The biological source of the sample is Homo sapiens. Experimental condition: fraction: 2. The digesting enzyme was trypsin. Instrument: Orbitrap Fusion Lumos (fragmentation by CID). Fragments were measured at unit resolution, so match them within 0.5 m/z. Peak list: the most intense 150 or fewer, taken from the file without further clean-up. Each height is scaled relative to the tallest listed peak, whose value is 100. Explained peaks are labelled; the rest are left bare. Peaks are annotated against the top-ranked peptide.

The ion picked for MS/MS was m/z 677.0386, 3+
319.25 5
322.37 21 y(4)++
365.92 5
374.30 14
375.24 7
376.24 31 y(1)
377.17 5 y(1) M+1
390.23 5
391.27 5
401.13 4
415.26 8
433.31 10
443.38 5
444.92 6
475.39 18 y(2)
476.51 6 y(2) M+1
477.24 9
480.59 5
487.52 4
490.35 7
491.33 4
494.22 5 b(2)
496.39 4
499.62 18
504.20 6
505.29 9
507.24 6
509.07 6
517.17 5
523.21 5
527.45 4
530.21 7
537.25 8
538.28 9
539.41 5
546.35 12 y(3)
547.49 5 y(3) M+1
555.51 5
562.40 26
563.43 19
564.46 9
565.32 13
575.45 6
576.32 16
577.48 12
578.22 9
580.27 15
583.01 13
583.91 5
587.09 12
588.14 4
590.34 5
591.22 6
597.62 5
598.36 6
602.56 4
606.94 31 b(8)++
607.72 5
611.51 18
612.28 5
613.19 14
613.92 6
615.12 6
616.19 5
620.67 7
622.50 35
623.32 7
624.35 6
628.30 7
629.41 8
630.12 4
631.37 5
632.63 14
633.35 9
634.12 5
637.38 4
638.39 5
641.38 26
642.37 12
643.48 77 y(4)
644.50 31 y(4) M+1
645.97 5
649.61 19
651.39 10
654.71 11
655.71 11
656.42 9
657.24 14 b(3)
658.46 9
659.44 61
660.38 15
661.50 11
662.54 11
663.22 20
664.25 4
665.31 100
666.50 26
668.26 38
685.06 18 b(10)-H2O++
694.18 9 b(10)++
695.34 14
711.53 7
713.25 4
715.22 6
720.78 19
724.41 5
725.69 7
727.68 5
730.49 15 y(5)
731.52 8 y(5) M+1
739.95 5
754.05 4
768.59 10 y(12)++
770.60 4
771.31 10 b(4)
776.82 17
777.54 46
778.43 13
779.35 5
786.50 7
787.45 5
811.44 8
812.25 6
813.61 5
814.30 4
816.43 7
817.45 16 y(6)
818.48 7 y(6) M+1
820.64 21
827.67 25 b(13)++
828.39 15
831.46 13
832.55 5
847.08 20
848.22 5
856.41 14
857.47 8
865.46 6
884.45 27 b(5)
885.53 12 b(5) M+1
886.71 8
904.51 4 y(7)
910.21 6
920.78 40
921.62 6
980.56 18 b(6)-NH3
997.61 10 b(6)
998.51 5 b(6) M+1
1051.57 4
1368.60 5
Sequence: (tmt)-C(triox)IYNLLQSSSPAVK(tmt)
Probability: 85%
Next best: -
Modified residues: a TMT 6/10/11-plex tag on the N-terminus, trioxidation on C1 and a TMT 6/10/11-plex tag on K14
Formula: C83[13C]8H151N19[15N]2O28S
Calculated mass: 2028.0967 Da
Matched intensity: 25%
Bond coverage: 12 of 13
From protein: Coatomer subunit beta (COPB1, P53618)
Species: Homo sapiens
Residues whose order the peaks leave open: C1-I2